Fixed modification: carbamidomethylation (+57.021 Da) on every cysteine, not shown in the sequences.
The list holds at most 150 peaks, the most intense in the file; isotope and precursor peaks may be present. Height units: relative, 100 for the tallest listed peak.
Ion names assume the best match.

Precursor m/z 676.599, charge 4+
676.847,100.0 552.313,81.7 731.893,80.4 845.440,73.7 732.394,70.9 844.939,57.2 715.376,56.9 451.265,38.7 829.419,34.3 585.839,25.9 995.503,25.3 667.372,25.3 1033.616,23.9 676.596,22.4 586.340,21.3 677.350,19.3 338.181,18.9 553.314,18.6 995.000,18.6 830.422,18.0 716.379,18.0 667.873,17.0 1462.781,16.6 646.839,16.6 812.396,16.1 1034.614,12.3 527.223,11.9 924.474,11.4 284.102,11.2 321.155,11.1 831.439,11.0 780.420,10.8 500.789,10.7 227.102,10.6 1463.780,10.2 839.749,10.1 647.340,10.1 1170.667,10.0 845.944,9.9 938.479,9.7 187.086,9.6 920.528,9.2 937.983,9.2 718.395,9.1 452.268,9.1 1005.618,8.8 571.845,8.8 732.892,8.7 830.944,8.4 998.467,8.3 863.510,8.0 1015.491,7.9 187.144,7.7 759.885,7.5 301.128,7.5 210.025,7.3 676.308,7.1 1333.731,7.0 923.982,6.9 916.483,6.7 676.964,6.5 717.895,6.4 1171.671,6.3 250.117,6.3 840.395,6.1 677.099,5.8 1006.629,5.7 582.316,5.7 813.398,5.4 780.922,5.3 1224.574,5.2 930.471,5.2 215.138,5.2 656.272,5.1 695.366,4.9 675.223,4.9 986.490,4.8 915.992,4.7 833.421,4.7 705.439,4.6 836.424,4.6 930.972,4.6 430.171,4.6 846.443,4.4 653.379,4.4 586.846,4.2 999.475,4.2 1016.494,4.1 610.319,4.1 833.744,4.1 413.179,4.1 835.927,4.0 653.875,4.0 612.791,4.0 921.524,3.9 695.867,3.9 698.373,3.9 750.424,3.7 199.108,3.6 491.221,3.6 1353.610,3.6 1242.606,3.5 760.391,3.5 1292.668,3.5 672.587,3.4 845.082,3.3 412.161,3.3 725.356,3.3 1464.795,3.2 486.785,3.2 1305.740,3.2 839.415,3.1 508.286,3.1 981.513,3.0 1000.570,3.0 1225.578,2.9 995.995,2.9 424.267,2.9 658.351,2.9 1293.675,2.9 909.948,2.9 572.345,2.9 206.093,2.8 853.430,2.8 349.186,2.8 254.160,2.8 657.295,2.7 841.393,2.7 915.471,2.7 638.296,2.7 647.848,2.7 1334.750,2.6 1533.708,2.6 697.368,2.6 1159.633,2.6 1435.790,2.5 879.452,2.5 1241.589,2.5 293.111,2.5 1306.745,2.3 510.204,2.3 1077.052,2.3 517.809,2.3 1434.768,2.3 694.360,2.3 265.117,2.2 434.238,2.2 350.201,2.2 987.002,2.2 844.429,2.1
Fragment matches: {"338.181": "y_2 +YR", "451.265": "y_3 +L", "552.313": "y_4 +T", "715.376": "y_5 +Y", "829.419": "y_6 +N", "1015.491": "y_7 +W", "1241.589": "y_9 +PE", "1533.708": "y_11 +YE", "845.082": "y_20(3+)", "424.267": "b_4", "705.439": "b_7 +PAI", "920.528": "b_9 +TN", "1033.616": "b_10 +L", "1170.667": "b_11 +H", "585.839": "b_11(2+)", "1333.731": "b_12 +Y", "667.372": "b_12(2+)", "1462.781": "b_13 +E", "731.893": "b_13(2+)", "780.420": "b_14(2+) +P", "844.939": "b_15(2+) +E", "937.983": "b_16(2+) +W", "995.000": "b_17(2+) +N", "321.155": "y_2-NH3", "434.238": "y_3-NH3", "697.368": "y_5-H2O", "349.186": "y_5-H2O(2+)", "812.396": "y_6-NH3", "998.467": "y_7-NH3", "1224.574": "y_9-NH3", "612.791": "y_9-NH3(2+)", "1353.610": "y_10-NH3", "835.927": "b_15-H2O(2+)", "836.424": "b_15-NH3(2+)", "986.490": "b_17-NH3(2+)", "1005.618": "a_10", "1305.740": "a_12", "676.596": "precursor(4+)", "187.144": "internal-IT-CO", "199.108": "internal-EP-CO", "215.138": "internal-IT", "227.102": "internal-EP", "254.160": "internal-PR", "265.117": "internal-YT", "293.111": "internal-YE", "301.128": "internal-HY", "412.161": "internal-HYE-H2O", "413.179": "internal-PEW", "430.171": "internal-HYE", "527.223": "internal-HYEP", "452.268": "y_3 M+1", "553.314": "y_4 M+1", "586.340": "b_11(2+) M+1", "586.846": "b_11(2+) M+2", "667.873": "b_12(2+) M+1", "716.379": "y_5 M+1", "732.394": "b_13(2+) M+1", "732.892": "b_13(2+) M+2", "780.922": "b_14(2+) M+1", "813.398": "y_6-NH3 M+1", "830.422": "y_6 M+1", "845.440": "b_15(2+) M+1", "845.944": "b_15(2+) M+2", "846.443": "b_15(2+) M+3", "921.524": "b_9 M+1", "938.479": "b_16(2+) M+1", "995.503": "b_17(2+) M+1", "999.475": "y_7-NH3 M+1", "1006.629": "a_10 M+1", "1016.494": "y_7 M+1", "1034.614": "b_10 M+1", "1171.671": "b_11 M+1", "1225.578": "y_9-NH3 M+1", "1306.745": "a_12 M+1", "1463.780": "b_13 M+1", "1464.795": "b_13 M+2"}
Sequences that fit:
1) GIPRPAITNLHYEPEWNYTLYR (secure, 99%)
Modifications: none
Formula: C126H183N33O34
Matched intensity: 70%
Backbone bonds with an ion: 15 of 21
Precursor neutral mass: 2702.367 Da

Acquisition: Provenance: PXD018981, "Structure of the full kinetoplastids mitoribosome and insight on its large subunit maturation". Species in the dataset: Leishmania tarentolae and Trypanosoma cruzi cruzi. Proteolysis was carried out with trypsin. Which instrument? Q Exactive.